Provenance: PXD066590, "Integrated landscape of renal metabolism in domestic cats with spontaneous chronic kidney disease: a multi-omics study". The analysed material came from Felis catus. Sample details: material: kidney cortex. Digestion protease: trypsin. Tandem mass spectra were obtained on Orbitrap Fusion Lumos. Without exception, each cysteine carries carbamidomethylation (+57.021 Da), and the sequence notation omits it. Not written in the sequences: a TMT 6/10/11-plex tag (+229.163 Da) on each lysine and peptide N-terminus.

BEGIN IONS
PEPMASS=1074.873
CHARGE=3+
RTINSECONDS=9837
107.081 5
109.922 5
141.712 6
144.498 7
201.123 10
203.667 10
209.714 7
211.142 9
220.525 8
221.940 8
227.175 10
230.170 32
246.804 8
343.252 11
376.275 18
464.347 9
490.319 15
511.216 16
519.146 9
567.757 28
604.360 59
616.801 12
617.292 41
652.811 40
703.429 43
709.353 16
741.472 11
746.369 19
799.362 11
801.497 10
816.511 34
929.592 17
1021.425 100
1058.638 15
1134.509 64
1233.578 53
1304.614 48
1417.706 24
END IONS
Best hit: ICQDCDLVALLEDDSGMELLVNNK, almost certain, 99%
Calculated mass: 3221.6024 Da | Cleavages seen: 14 of 23 | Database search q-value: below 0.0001 | From protein: UBR-type domain-containing protein (UBR4, A0ABI7ZK53) | Species: Felis catus | Measured neutral mass: 3221.597 Da | Residues whose order the peaks leave open: C2-D4, C5-D6, L11-M17
Labelled peaks: y(1) +K 376.275, y(2) +N 490.319, y(3) +N 604.360, y(4) +V 703.429, y(5) +L 816.511, y(6) +L 929.592, y(7) +E 1058.638, b(1) +I 343.252, b(4) +CQD 746.369, b(6) +CD 1021.425, b(7) +L 1134.509, b(8) +V 1233.578, b(9) +A 1304.614, b(10) +L 1417.706, int(LL) 227.175, int(QDCD) 519.146, intact tag 230.170